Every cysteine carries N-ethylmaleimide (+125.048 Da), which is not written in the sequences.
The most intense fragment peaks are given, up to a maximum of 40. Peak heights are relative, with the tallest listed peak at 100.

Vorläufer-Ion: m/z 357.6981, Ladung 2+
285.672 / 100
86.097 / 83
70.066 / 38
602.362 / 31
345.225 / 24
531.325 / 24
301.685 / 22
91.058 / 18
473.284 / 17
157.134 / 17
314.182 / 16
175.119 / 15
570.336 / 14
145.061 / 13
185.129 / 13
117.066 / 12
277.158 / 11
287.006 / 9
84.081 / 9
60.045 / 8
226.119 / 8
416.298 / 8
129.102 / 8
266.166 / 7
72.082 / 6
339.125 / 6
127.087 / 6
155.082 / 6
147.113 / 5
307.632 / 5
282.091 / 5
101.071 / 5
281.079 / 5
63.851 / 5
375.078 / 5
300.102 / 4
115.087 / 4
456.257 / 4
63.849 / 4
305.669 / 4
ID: SGPQGLR
Confidence: 99%
Other candidates: none in contention
Elemental formula: C29H51N11O10; Calculated monoisotopic mass: 713.3820 Da; Precursor mass error: -0.5 ppm; Explained intensity: 64%; Backbone bonds with an ion: 5 of 6; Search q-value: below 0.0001; Protein match: LD23647p (Dmel\CG5787, Q9VK59); Precursor neutral mass: 713.382 Da
Peak assignments: y1 at 175.119, y3 at 345.225, y4 at 473.284, y5 at 570.336, y5^2+ at 285.672, y6^2+ at 314.182, b2 at 145.061, y4-NH3 at 456.257, y5-NH3^2+ at 277.158, y6-NH3^2+ at 305.669, a1 at 60.045, a2 at 117.066, internal-GP-CO at 127.087, internal-GP at 155.082, internal-PQ at 226.119, immonium P at 70.066, immonium L/I at 86.097, immonium Q at 101.071

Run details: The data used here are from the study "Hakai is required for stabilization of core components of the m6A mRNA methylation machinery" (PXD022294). The sample was prepared from Drosophila melanogaster. The digesting enzyme was trypsin. Spectra from Q Exactive Plus, fragmentation method HCD.